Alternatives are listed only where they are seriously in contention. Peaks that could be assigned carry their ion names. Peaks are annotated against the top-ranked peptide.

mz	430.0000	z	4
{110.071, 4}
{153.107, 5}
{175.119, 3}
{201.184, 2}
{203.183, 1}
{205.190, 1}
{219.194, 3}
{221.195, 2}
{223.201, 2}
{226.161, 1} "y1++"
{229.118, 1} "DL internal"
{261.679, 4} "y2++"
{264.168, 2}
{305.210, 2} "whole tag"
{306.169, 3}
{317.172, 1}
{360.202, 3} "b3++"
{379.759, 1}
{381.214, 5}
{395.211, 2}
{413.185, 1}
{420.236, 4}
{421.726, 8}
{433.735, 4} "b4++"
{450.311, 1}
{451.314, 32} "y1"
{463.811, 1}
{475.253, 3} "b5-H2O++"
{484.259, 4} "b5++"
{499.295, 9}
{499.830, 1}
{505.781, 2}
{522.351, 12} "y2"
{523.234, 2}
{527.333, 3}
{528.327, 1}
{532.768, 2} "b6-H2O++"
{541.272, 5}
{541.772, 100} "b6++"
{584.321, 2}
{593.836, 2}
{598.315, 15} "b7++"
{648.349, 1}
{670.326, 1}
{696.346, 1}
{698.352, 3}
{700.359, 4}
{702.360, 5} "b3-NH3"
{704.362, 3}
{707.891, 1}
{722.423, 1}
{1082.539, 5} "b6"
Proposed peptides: {"[iTRAQ8plex]-REEFTDLAK[iTRAQ8plex]": "high"}
Mods: an iTRAQ 8-plex tag on the N-terminus and an iTRAQ 8-plex tag on K9; Error: +2.4 ppm; Backbone bonds with an ion: 6 of 8; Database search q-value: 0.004; From protein: Elongation factor Ts, chloroplastic (tsf, Q9TK50); Residues: 89-97; Measured neutral mass: 1715.971 Da; Order not fixed by the main ion series: R1-E3

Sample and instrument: In terms of species, the sample is from Phaeodactylum tricornutum. Sample conditions: material: cells. The peptides result from digestion with trypsin. These spectra were measured on LTQ Orbitrap Velos.